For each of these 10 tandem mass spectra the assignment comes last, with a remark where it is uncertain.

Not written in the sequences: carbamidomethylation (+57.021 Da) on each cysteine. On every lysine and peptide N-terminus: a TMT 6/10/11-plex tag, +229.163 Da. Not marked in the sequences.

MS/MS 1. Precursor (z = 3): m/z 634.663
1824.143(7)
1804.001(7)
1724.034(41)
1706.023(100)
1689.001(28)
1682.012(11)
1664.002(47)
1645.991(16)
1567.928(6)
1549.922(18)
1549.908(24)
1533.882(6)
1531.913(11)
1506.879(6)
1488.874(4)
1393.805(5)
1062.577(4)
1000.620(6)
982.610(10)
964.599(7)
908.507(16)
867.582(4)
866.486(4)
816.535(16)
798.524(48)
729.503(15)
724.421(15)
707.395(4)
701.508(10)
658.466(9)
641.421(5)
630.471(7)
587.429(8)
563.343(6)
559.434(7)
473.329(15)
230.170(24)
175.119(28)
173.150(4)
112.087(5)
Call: KAASPS(ph)PQS(ph)VRR
Assignment confidence: 70%
Lower-ranked matches: KAAS(ph)PSPQS(ph)VRR, probability 25%
Too few site-determining ions to place the modification firmly.
Taxon: Homo sapiens
Ions assigned, assuming the first: 175.119: y(1), 587.429: b(1), 658.466: b(2), 729.503: b(3), 816.535: b(4), 724.421: y(6)-H3PO4, 798.524: b(4)-H2O, 982.610: b(6)-H3PO4, 1062.577: b(6)-H2O, 559.434: a(1), 630.471: a(2), 701.508: a(3), 112.087: imm. R-NH3, 230.170: whole tag

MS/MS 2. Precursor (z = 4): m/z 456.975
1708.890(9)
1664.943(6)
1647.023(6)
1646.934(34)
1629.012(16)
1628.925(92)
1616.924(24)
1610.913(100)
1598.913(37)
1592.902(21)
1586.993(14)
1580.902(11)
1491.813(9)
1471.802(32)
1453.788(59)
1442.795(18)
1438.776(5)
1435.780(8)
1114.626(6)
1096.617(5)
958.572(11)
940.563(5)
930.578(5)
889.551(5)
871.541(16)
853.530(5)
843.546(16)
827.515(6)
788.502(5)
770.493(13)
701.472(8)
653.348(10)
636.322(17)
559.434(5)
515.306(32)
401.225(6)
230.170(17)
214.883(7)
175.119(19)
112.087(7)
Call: KGGSTSS(ph)S(ph)PSRR
Assignment confidence: 45%
Lower-ranked matches: KGGSTS(ph)SS(ph)PSRR, probability 30%; KGGSTS(ph)S(ph)SPSRR, probability 15%
Too few site-determining ions to place the modification firmly.
Taxon: Homo sapiens
Ions assigned, assuming the first: 175.119: y(1), 515.306: y(4), 701.472: b(3), 788.502: b(4), 889.551: b(5), 401.225: y(3)-NH3, 770.493: b(4)-H2O, 871.541: b(5)-H2O, 958.572: b(6)-H2O, 559.434: a(1), 112.087: imm. R-NH3, 230.170: whole tag

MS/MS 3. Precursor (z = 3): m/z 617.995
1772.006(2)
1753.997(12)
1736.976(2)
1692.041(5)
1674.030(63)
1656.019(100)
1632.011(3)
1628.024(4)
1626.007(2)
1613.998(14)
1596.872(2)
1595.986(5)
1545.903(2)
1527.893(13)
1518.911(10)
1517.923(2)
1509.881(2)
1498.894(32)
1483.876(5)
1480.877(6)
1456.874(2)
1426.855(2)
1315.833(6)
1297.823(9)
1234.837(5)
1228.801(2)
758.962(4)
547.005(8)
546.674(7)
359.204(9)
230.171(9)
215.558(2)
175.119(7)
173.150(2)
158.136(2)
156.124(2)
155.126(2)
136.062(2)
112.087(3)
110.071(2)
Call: S(ph)KQSKS(ph)PSR
Assignment confidence: 40%
Lower-ranked matches: SKQS(ph)KS(ph)PSR, probability 40%
Too few site-determining ions to place the modification firmly.
Ions assigned, assuming the first: 175.119: y(1), 359.204: y(3), 1228.801: b(5)-H3PO4, 112.087: imm. R-NH3, 230.171: whole tag

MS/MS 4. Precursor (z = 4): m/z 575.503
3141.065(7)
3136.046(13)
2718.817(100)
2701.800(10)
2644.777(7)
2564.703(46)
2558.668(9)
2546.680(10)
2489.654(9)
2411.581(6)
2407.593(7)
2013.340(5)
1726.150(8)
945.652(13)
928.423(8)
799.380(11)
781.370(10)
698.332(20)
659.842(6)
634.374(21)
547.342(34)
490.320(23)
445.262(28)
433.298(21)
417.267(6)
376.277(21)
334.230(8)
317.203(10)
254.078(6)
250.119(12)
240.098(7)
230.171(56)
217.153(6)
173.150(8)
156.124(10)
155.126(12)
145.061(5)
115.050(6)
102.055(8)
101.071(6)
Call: SQS(ph)SDTEQQS(ph)PTSGGGK
Assignment confidence: 20%
Lower-ranked matches: SQSS(ph)DTEQQS(ph)PTSGGGK, probability 20%; SQSSDT(ph)EQQS(ph)PTSGGGK, probability 20%; SQS(ph)S(ph)DTEQQSPTSGGGK, probability 10%
Too few site-determining ions to place the modification firmly.
Ions assigned, assuming the first: 376.277: y(1), 433.298: y(2), 217.153: y(2)++, 490.320: y(3), 547.342: y(4), 634.374: y(5), 317.203: b(1), 445.262: b(2), 417.267: a(2), 101.071: imm. Q, 102.055: imm. E, 230.171: whole tag

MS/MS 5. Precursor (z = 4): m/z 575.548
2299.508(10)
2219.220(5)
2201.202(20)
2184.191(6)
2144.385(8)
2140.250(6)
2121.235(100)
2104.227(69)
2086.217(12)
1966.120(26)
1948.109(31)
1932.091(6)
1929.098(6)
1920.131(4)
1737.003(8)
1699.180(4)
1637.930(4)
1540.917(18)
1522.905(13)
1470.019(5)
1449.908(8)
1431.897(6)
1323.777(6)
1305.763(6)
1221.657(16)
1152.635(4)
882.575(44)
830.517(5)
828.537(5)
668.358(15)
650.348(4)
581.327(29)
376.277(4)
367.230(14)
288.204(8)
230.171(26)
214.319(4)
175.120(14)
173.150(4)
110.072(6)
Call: HVDSLSQRS(ph)PKAS(ph)LR
Assignment confidence: 95%
Modifications: phosphorylation on S9 and phosphorylation on S13; Taxon: Homo sapiens
Ions assigned: 175.120: y(1), 288.204: y(2), 367.230: b(1), 581.327: b(3), 668.358: b(4), 1152.635: b(8), 882.575: y(6)-H3PO4, 650.348: b(4)-H2O, 1221.657: b(9)-H3PO4, 110.072: imm. H, 230.171: whole tag

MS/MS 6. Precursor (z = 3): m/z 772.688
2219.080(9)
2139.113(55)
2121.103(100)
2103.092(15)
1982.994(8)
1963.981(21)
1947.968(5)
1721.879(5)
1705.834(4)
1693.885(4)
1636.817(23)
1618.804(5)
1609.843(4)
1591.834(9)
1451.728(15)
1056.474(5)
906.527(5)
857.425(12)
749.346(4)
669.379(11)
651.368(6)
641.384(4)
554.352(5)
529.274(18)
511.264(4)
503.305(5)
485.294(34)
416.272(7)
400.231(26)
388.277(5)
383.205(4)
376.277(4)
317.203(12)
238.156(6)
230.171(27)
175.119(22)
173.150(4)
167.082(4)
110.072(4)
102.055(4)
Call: SVSPS(ph)PS(ph)VLSEGRDEPQR
Assignment confidence: 75%
Lower-ranked matches: SVS(ph)PSPS(ph)VLSEGRDEPQR, probability 10%
Too few site-determining ions to place the modification firmly.
Taxon: Homo sapiens
Ions assigned, assuming the first: 175.119: y(1), 400.231: y(3), 529.274: y(4), 857.425: y(7), 317.203: b(1), 416.272: b(2), 503.305: b(3), 383.205: y(3)-NH3, 511.264: y(4)-H2O, 1056.474: y(9)-NH3, 1451.728: y(13)-H3PO4, 485.294: b(3)-H2O, 669.379: b(5)-H3PO4, 749.346: b(5)-H2O, 388.277: a(2), 102.055: imm. E, 230.171: whole tag

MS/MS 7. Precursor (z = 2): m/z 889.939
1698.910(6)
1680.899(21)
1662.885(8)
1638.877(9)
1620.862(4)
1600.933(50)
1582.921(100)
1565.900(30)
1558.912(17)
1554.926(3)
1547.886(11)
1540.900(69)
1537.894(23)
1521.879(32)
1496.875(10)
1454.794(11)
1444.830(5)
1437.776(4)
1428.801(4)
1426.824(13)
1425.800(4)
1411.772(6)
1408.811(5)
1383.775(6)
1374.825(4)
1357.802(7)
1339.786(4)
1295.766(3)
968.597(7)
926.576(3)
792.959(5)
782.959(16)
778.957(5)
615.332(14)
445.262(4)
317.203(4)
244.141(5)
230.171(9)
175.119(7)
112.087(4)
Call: SQTS(ph)PKGGRS(ph)R
Assignment confidence: 75%
Lower-ranked matches: SQT(ph)SPKGGRS(ph)R, probability 15%
Too few site-determining ions to place the modification firmly.
Taxon: Homo sapiens
Ions assigned, assuming the first: 175.119: y(1), 317.203: b(1), 445.262: b(2), 1437.776: b(9), 244.141: y(2)-H3PO4, 968.597: y(7)-H3PO4, 615.332: b(4)-H3PO4, 1339.786: b(9)-H3PO4, 112.087: imm. R-NH3, 230.171: whole tag

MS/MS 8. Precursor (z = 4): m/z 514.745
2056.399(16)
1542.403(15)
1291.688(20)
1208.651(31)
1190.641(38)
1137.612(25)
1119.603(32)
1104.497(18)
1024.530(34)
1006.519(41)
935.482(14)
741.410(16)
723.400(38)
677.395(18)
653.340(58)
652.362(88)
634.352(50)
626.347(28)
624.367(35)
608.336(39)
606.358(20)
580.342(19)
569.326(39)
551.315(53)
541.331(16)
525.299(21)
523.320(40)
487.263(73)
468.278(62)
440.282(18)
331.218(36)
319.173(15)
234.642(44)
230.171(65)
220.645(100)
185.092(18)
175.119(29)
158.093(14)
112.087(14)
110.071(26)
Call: THTTALAGRS(ph)PS(ph)PASGR
Assignment confidence: 90%
Lower-ranked matches: THTT(ph)ALAGRSPS(ph)PASGR, probability 5%
Too few site-determining ions to place the modification firmly.
Modifications: phosphorylation on S10 and phosphorylation on S12; Taxon: Homo sapiens
Ions assigned, assuming the first: 175.119: y(1), 319.173: y(3), 487.263: y(5), 331.218: b(1), 468.278: b(2), 234.642: b(2)++, 569.326: b(3), 741.410: b(5), 158.093: y(1)-NH3, 1104.497: y(11)-H3PO4, 551.315: b(3)-H2O, 652.362: b(4)-H2O, 723.400: b(5)-H2O, 440.282: a(2), 541.331: a(3), 110.071: imm. H, 112.087: imm. R-NH3, 230.171: whole tag

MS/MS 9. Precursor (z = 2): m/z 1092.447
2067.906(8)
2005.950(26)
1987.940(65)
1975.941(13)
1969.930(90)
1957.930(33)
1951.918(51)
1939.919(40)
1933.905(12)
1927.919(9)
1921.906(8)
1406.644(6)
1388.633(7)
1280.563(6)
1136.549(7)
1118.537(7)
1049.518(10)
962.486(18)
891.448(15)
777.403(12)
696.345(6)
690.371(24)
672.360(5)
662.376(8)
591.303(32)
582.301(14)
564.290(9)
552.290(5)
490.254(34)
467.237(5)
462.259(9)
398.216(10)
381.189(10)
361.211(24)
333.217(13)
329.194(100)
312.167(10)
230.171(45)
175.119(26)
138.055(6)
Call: METVSNASSSS(ph)NPSS(ph)PGR
Assignment confidence: 75%
Lower-ranked matches: METVSNASSS(ph)SNPSS(ph)PGR, probability 15%
Too few site-determining ions to place the modification firmly.
Taxon: Homo sapiens
Ions assigned, assuming the first: 175.119: y(1), 329.194: y(3), 361.211: b(1), 490.254: b(2), 591.303: b(3), 690.371: b(4), 777.403: b(5), 891.448: b(6), 962.486: b(7), 1049.518: b(8), 1136.549: b(9), 312.167: y(3)-NH3, 398.216: y(4)-H3PO4, 582.301: y(6)-H3PO4, 696.345: y(7)-H3PO4, 672.360: b(4)-H2O, 1118.537: b(9)-H2O, 1406.644: b(12)-H3PO4, 333.217: a(1), 462.259: a(2), 662.376: a(4), 230.171: whole tag

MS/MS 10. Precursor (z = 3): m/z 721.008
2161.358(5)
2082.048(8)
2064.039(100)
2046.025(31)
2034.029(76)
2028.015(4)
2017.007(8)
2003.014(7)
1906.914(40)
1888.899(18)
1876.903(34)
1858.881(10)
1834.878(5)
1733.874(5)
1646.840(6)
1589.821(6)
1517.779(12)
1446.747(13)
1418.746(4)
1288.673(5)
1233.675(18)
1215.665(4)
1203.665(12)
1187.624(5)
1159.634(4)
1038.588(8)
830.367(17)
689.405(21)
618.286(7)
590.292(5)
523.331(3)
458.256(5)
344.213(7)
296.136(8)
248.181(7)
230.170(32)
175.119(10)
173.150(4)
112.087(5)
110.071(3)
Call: NNCPDKTSAAAGS(ph)SSR
Assignment confidence: 40%
Lower-ranked matches: NNCPDKTSAAAGSS(ph)SR, probability 30%; NNCPDKTSAAAGSSS(ph)R, probability 30%
Too few site-determining ions to place the modification firmly.
Taxon: Homo sapiens
Ions assigned, assuming the first: 175.119: y(1), 344.213: b(1), 458.256: b(2), 618.286: b(3), 830.367: b(5), 1187.624: b(6), 1288.673: b(7), 1446.747: b(9), 1517.779: b(10), 1233.675: y(11)-H3PO4, 590.292: a(3), 1159.634: a(6), 1418.746: a(9), 112.087: imm. R-NH3, 230.170: whole tag

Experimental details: Organism: Homo sapiens. The protein sample was treated with trypsin for digestion. These spectra were measured on Q Exactive HF-X. Fragment m/z values are singly charged equivalents where a charge could be assigned, and as recorded otherwise.